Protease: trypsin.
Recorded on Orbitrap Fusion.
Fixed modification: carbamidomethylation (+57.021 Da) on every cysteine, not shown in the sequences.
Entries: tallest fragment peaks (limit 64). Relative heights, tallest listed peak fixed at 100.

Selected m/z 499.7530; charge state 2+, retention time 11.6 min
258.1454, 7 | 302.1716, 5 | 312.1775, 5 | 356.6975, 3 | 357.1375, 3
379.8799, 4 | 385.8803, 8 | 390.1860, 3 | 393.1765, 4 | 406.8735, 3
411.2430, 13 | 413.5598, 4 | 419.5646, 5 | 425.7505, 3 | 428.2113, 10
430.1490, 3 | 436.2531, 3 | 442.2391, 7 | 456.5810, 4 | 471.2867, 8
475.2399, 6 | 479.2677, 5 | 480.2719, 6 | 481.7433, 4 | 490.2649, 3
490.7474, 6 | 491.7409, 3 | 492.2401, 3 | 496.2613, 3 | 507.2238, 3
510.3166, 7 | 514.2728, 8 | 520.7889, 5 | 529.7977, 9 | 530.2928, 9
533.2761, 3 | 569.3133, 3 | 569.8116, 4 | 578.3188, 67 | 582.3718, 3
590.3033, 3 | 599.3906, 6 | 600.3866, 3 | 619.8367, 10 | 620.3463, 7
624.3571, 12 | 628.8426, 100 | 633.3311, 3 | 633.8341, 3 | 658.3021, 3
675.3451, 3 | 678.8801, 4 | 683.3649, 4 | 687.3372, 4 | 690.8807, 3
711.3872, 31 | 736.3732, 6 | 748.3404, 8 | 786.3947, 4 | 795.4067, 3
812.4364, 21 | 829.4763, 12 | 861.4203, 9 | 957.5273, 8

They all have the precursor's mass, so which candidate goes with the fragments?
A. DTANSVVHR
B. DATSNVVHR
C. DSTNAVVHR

Choice B (DATSNVVHR). The counts of b and y ions that match are 6 for A, 8 for B and 5 for C.

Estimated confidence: 0.99
Matched peaks: {"y2": 312.1775, "b4-H2O": 357.1375, "y3": 411.2430, "y8^2+": 442.2391, "precursor-H2O^2+": 490.7474, "y4": 510.3166, "y5": 624.3571, "b7": 687.3372, "y6": 711.3872, "y7-NH3": 795.4067, "y7": 812.4364}